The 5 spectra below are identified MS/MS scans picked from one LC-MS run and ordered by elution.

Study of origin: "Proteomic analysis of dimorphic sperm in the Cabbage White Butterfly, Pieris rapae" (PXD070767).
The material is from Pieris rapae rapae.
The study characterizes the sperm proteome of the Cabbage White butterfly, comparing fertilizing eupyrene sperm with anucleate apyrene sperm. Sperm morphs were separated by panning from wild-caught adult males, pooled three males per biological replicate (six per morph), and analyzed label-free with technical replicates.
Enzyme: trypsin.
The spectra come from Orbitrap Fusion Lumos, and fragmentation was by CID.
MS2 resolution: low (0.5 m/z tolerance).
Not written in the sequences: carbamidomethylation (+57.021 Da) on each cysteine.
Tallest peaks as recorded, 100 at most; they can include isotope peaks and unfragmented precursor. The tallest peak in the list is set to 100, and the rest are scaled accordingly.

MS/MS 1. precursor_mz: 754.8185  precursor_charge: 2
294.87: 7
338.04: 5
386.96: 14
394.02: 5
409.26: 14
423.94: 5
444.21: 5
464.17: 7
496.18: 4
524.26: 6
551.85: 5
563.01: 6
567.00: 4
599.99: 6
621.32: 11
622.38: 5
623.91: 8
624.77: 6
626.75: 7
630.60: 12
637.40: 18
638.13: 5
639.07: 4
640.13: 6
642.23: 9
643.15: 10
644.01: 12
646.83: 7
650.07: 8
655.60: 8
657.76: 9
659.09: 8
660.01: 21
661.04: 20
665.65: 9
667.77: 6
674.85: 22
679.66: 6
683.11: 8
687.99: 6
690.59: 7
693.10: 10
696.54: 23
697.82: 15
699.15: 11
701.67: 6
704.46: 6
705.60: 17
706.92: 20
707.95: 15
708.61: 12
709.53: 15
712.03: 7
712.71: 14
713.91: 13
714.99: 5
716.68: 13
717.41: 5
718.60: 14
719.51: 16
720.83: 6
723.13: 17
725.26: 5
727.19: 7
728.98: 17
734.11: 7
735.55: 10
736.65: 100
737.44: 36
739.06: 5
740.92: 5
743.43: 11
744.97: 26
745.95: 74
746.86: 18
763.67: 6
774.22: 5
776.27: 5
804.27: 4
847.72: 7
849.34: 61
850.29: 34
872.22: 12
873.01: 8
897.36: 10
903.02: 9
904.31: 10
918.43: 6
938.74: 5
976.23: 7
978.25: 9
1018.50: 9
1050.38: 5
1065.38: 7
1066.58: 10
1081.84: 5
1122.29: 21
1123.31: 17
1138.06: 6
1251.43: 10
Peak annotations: [(338.04, "y2+ +YR"), (409.26, "y3+ +A"), (637.40, "y5+ +LD"), (849.34, "y7+ +PD"), (978.25, "y8+ +E"), (1065.38, "y9+ +S"), (1122.29, "y10+ +G"), (1251.43, "y11+ +E"), (674.85, "y12++ +P"), (386.96, "b3+ +CPE"), (444.21, "b4+ +G"), (660.01, "b6+ +SE"), (872.22, "b8+ +PD"), (642.23, "b6-H2O+"), (739.06, "b7-H2O+"), (745.95, "prec-H2O++"), (850.29, "y7+ isotope"), (1123.31, "y10+ isotope")]
Sequence: CPEGSEPDLDAYR 99%
Explained intensity: 29%

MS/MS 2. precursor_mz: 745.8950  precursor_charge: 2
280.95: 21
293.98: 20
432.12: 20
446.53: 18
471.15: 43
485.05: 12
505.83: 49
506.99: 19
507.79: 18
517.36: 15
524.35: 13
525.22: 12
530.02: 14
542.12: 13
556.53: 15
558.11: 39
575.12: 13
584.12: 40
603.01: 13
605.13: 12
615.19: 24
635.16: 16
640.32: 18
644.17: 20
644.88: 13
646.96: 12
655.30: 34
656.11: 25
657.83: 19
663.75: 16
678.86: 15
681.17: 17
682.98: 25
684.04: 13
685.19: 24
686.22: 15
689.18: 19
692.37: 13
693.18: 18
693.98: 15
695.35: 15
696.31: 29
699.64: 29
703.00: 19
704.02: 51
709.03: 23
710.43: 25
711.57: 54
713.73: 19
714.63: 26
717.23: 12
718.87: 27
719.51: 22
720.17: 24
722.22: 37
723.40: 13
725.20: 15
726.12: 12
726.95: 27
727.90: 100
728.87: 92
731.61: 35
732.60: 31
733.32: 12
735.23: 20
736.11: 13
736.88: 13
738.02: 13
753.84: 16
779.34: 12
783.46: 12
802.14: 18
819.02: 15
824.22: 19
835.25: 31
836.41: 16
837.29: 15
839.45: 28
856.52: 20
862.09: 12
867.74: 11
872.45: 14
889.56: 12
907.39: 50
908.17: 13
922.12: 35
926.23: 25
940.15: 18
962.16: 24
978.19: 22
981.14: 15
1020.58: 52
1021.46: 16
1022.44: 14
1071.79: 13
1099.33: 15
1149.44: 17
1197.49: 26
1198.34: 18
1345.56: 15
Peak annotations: [(293.98, "y2+ +FK"), (635.16, "y5+ +NQV"), (722.22, "y6+ +S"), (907.39, "y8+ +AN"), (1020.58, "y9+ +I"), (1149.44, "y10+ +E"), (471.15, "b4+"), (584.12, "b5+ +I"), (655.30, "b6+ +A"), (1197.49, "b11+"), (723.40, "y6+ isotope"), (1021.46, "y9+ isotope"), (1198.34, "b11+ isotope")]
Sequence: DLLEIANSNQVFK 99%
Explained intensity: 17%

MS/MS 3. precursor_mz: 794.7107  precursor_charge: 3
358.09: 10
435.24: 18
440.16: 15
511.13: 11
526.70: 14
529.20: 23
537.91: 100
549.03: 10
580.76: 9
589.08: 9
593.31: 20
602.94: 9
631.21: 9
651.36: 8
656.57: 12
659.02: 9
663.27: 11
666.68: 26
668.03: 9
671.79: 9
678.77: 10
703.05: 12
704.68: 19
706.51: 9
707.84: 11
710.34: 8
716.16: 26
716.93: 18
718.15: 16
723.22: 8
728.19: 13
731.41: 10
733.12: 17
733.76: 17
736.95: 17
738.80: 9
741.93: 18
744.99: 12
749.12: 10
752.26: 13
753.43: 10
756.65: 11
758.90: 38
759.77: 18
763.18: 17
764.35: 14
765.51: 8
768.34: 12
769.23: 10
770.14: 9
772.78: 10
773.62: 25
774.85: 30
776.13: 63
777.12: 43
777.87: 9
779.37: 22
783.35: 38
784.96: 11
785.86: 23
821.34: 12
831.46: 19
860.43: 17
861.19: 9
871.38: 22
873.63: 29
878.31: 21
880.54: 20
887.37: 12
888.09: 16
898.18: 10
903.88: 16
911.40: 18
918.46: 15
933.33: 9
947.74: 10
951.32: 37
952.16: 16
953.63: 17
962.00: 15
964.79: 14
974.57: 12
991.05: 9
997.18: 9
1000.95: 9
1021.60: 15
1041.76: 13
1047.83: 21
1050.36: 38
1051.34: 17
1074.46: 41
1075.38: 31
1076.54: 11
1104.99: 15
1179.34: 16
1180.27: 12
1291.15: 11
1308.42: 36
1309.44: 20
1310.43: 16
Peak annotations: [(435.24, "y3+ +FLR"), (663.27, "y5+ +DL"), (764.35, "y6+ +T"), (878.31, "y7+ +N"), (1074.46, "y9+ +PV"), (537.91, "y9++"), (666.68, "y11++ +EE"), (880.54, "y15++"), (951.32, "b8+"), (1050.36, "b9+ +V"), (1179.34, "b10+ +E"), (1308.42, "b11+ +E"), (974.57, "b17++"), (1047.83, "b18++ +F"), (860.43, "b15++ or y7-H2O+"), (765.51, "y6+ isotope"), (952.16, "b8+ isotope"), (1051.34, "b9+ isotope"), (1075.38, "y9+ isotope"), (1180.27, "b10+ isotope"), (1309.44, "b11+ isotope")]
Sequence: TGDYWNDVVEEPVNTDLFLR 99%
Explained intensity: 31%

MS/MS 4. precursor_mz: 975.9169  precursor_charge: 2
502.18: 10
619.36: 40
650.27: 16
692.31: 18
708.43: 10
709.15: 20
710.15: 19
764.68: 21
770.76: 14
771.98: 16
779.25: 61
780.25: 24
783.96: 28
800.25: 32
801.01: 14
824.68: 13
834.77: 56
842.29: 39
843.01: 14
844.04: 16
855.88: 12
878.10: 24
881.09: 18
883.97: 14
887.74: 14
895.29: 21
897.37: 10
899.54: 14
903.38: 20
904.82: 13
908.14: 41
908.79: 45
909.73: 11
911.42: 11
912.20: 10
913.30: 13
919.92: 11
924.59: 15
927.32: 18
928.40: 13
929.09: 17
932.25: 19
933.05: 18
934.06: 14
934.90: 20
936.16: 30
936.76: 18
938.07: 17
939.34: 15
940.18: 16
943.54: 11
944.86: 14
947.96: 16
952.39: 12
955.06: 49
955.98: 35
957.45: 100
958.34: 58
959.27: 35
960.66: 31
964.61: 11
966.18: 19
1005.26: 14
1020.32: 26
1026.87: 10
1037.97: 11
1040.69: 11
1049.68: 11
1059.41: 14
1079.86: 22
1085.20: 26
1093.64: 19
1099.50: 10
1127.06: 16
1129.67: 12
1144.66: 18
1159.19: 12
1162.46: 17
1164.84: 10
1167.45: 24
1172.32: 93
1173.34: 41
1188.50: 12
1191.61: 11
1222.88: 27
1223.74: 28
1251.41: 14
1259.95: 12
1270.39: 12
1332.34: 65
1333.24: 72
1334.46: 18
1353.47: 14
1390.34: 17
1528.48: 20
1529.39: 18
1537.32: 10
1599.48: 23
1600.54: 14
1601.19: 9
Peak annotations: [(619.36, "y6+"), (779.25, "y7+ +C"), (1020.32, "y9+ +QL"), (1167.45, "y10+ +F"), (1353.47, "y11+ +W"), (1172.32, "b9+"), (1332.34, "b10+ +C"), (1528.48, "b12+ +PV"), (1599.48, "b13+ +A"), (780.25, "y7+ isotope"), (1173.34, "b9+ isotope"), (1529.39, "b12+ isotope"), (1600.54, "b13+ isotope")]
Sequence: CGCGYWFQLCPVASFV 90%
Explained intensity: 21%

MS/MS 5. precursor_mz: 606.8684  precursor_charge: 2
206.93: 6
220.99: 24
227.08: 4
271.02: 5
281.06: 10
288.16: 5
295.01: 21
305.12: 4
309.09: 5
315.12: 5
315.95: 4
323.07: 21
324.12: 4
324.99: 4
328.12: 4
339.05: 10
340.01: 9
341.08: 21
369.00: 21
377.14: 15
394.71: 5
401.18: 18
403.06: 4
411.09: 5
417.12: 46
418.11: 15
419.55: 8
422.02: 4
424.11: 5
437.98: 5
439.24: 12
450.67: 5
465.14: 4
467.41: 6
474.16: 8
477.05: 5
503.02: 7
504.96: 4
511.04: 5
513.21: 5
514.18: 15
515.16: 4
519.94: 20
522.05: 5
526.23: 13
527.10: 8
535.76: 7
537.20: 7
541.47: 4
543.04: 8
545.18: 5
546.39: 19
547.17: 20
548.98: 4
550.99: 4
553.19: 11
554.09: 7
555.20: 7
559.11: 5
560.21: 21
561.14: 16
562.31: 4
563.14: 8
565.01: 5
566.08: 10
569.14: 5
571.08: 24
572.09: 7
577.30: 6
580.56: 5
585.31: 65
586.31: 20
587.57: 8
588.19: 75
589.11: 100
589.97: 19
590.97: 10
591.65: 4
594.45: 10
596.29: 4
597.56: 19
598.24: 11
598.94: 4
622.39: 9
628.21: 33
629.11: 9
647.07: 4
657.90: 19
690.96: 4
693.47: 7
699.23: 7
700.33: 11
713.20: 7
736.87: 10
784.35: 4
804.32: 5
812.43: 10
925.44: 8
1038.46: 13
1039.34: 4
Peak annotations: [(514.18, "y5+"), (585.31, "y6+ +A"), (812.43, "y9+ +AGV"), (628.21, "b6+"), (699.23, "b7+ +A"), (1038.46, "b10+ +LLL"), (784.35, "a8+"), (401.18, "y4+ or b3+"), (925.44, "b9+ or y10+"), (515.16, "y5+ isotope"), (586.31, "y6+ isotope"), (629.11, "b6+ isotope"), (1039.34, "b10+ isotope")]
Sequence: WTLAGVALLLGV 90%
Explained intensity: 18%